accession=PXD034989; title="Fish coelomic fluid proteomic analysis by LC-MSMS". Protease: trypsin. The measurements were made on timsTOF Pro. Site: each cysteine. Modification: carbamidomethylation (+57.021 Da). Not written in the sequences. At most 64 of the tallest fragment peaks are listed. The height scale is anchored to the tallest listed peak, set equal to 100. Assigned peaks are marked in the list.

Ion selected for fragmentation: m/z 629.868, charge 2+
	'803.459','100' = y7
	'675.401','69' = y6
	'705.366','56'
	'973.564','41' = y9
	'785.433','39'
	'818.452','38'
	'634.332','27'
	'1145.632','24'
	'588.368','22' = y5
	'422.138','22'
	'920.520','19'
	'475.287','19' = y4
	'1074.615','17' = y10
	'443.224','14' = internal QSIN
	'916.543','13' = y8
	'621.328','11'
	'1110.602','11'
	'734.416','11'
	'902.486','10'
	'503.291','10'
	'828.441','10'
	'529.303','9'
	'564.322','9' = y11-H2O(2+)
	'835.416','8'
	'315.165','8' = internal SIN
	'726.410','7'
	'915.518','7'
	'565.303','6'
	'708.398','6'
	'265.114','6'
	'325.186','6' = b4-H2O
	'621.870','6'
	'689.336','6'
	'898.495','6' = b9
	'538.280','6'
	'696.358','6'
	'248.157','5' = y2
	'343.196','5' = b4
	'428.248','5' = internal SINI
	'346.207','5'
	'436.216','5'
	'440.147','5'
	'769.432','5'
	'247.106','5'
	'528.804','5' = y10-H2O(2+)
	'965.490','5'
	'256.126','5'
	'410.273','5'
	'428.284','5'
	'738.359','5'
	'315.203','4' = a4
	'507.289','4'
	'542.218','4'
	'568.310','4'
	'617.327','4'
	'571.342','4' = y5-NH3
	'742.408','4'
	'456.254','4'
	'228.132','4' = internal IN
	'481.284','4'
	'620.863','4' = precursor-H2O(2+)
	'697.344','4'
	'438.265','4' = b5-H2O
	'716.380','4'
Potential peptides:
#1 LATGIQSINITK (99%)
Modifications: none
Molecular formula: C55H99N15O18
Calculated mass: 1257.7293 Da
Intensity explained: 45%
Cleavages seen: 9 of 11
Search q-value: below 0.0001
Measured neutral mass: 1257.721 Da
Order taken from the database: L1-A2, T11-K12
Further peaks fit a co-eluting peptide: EYM[+15.9949]IAMQSLR, 2+, precursor 629.30. Ions: b3 (440.147), y4 (503.291), y5 (634.332), y6 (705.366), y7 (818.452), y8 (965.490)